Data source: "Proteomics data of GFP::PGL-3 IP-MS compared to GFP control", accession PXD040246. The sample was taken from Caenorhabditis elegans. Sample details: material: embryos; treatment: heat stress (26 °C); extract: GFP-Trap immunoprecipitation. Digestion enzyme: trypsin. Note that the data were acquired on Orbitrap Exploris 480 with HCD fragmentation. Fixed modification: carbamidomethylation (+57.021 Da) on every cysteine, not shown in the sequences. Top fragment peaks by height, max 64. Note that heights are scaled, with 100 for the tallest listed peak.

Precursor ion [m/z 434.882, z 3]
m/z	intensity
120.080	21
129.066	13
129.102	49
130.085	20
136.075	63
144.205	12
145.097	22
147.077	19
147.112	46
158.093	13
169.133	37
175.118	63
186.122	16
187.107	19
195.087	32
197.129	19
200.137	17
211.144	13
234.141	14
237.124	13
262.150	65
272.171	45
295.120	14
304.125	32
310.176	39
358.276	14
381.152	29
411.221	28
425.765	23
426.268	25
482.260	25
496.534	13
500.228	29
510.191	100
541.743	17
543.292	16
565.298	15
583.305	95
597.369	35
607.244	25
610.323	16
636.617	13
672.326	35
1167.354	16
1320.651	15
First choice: GHGEEPLTATYK (99%)
Modified residues: none
Chemical formula: C57H87N15O20
Explained intensity: 50%
Bonds covered: 9 of 11
From protein: Complex I-B14.7 (nduf-11, Q17512)
Location: 2-13
Organism: Caenorhabditis elegans
Observed mass: 1301.624 Da
Fragment assignments: 129.102 (y1-H2O) | 130.085 (y1-NH3) | 136.075 (Imm-Y) | 147.077 (y2-NH3^2) | 147.112 (y1) | 195.087 (b2) | 211.144 (int(PL)) | 295.120 (b6-H2O^2) | 304.125 (b6^2) | 310.176 (y2) | 381.152 (b4) | 411.221 (y3) | 482.260 (y4) | 510.191 (b5) | 565.298 (y5-H2O) | 583.305 (y5) | 607.244 (b6)